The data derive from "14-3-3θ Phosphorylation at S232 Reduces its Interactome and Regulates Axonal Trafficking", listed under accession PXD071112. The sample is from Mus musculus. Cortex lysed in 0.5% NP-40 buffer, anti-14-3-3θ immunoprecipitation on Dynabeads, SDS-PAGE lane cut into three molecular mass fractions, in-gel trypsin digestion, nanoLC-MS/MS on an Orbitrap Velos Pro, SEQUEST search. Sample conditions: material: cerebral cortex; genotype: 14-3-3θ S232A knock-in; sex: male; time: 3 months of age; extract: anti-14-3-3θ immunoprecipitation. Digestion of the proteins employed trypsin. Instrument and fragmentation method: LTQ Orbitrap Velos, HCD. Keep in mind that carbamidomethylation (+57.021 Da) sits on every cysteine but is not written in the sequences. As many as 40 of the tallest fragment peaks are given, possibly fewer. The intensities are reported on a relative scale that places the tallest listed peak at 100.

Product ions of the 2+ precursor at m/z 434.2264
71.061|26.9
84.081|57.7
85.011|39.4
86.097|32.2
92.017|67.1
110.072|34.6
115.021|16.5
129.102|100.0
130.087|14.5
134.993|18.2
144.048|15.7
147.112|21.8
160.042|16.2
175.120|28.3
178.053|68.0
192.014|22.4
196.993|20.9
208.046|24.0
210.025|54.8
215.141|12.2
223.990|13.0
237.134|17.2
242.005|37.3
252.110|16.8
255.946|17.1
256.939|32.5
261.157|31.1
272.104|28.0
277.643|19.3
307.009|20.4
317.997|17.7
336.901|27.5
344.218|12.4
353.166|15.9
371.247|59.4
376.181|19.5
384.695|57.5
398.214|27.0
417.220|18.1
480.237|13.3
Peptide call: LEAHQNR
Reliability: fairly confident
Calculated mass: 866.4359 Da; Precursor mass error: +2.7 ppm; Bond coverage: 3 of 6; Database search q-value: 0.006; Taxon: Mus musculus; Precursor neutral mass: 866.438 Da; Order not shown by the fragments: L1-A3, Q5-N6
Explained peaks:
- 110.07: immonium H
- 86.10: immonium L/I
- 175.12: y1
- 277.64: y4²⁺
- 417.22: y3
- 215.14: a2